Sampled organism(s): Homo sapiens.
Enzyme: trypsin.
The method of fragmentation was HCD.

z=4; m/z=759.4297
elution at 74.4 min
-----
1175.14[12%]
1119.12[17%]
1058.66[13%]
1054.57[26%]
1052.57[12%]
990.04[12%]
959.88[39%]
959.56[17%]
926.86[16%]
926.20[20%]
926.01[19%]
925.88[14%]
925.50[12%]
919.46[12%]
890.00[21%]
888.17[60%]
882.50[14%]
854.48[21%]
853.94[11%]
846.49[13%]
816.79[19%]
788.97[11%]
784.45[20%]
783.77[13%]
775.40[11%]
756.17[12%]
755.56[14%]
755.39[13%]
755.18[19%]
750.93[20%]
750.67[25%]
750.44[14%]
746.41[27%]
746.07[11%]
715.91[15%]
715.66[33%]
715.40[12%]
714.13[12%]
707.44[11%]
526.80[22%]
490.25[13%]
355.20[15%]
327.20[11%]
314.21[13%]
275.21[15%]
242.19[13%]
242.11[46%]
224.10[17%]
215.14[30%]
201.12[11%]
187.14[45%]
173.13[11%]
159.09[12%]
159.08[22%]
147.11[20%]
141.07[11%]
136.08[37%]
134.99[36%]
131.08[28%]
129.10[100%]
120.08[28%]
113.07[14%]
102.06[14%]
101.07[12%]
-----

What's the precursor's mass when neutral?
(m/z − 1.00728) × 4 = 3033.690 Da.

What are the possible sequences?
GTTITLVLKEEASDYLELDTIKNLVKK, probability 0.99

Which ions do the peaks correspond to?
y(1) 147.11, y(2) 275.21, y(9) 1058.66, y(12)^2 707.44, y(13)^2 788.97, y(14)^2 846.49, y(15)^2 890.00, y(17)^2 990.04, y(18)^2 1054.57, y(19)^3 746.07, y(20)^2 1175.14, y(20)^3 783.77, y(21)^3 816.79, y(22)^3 854.48, y(23)^3 888.17, b(2) 159.08, y(1)-H2O 129.10, b(2)-H2O 141.07, b(3)-H2O 242.11, b(4)-H2O 355.20, a(2) 131.08, TLV internal 314.21, NLV internal 327.20, immonium E 102.06, immonium Y 136.08, y(19)^3 13C 746.41